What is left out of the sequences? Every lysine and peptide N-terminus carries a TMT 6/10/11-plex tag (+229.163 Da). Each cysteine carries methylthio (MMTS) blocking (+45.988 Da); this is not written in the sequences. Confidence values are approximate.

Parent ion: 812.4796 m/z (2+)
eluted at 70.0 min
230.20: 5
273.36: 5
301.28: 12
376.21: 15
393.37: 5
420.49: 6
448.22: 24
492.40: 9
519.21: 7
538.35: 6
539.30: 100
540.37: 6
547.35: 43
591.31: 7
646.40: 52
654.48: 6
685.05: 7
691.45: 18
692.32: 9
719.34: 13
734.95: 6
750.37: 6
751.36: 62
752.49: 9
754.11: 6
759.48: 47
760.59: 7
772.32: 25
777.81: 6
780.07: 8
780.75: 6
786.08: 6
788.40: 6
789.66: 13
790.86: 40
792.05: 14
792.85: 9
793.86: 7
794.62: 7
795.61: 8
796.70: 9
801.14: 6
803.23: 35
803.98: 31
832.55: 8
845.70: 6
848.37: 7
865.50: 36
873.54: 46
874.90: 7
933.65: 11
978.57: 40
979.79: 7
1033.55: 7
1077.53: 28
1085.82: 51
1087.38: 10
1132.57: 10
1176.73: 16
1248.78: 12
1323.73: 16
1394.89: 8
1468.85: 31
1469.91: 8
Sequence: AFVVLNPDYK
Confidence: very high
Modifications: only the fixed ones | Chemical formula: C72[13C]8H124N14[15N]2O19 | Calculated mass: 1622.9438 Da | Mass error: +0.5 ppm | Cleavages seen: 9 of 9 | From protein: Acyl-coenzyme A synthetase ACSM3, mitochondrial (ACSM3, Q53FZ2) | Residues: 522-531 | Observed mass: 1622.945 Da | Stretches of unproven order: none
Labelled peaks:
ion	m/z
b1	301.28
y1	376.21
b2	448.22
a3	519.21
y2	539.30
y2 iso1	540.37
b3	547.35
b4	646.40
y3	654.48
y4	751.36
y4 iso1	752.49
b5	759.48
b5 iso1	760.59
parent-H2O++	803.23
y5-NH3	848.37
y5	865.50
b6	873.54
y6	978.57
y7	1077.53
y8	1176.73
b9	1248.78
y9	1323.73

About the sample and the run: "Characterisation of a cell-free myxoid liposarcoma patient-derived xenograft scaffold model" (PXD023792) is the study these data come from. The sample analysed here came from Homo sapiens. The study builds a cell-free 3D model of myxoid liposarcoma by decellularising patient-derived xenograft tumours grown in nude mice. Mass spectrometry characterised the protein composition of the scaffolds (four replicates), which were then repopulated with sarcoma cells with or without FUS::DDIT3 expression and studied by RNA sequencing. Sample details: material: decellularised tumour scaffold; clinical group: myxoid liposarcoma. Proteolytic enzyme: trypsin. Setup: Orbitrap Fusion, CID. Expect fragment mass errors of up to 0.5 m/z.